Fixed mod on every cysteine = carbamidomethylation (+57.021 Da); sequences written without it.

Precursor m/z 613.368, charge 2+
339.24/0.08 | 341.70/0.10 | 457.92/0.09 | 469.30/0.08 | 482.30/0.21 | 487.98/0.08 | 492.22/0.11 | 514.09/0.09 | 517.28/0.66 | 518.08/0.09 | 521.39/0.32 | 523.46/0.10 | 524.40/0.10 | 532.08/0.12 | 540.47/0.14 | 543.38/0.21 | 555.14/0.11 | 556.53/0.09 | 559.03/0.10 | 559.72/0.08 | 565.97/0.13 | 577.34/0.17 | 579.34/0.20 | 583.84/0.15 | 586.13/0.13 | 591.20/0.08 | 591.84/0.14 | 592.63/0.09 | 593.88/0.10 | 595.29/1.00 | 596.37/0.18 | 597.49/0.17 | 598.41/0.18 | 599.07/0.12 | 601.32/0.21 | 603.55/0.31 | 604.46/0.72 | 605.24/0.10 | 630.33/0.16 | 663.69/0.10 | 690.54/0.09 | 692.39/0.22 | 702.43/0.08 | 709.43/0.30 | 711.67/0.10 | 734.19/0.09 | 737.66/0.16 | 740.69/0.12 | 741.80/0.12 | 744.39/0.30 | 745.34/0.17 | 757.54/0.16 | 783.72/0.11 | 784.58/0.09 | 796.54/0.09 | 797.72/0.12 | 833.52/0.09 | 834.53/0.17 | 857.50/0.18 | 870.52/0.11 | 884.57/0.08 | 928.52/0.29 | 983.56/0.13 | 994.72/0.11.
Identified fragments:
- 517.28: y5
- 630.33: y6
- 744.39: y7
- 857.50: y8
- 928.52: y9
- 521.39: y10^2
- 482.30: b5
- 709.43: b7
- 579.34: b6-17
- 692.39: b7-17
- 604.46: parent-18^2
- 745.34: y7+i
Likeliest peptide: ALIALNLPTSGR
Confidence: firm
Other possibilities: n/a
Mods: none | Calculated monoisotopic mass: 1224.7190 Da | Explained intensity: 34% | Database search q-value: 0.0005 | Protein match: DUF1995 domain-containing protein (KP509_01G104600, A0A8T2VJG8) | Precursor neutral mass: 1224.721 Da

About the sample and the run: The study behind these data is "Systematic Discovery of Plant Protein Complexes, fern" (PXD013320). The sample was sourced from Ceratopteris richardii. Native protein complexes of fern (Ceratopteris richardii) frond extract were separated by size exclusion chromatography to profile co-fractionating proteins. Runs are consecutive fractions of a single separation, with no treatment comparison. Conditions of this sample: run type: fraction series; material: frond extract; extract: native extract, size exclusion chromatography. Protein digestion was performed with trypsin. The data come from Orbitrap Fusion. Fragment m/z values are accurate only to about 0.5.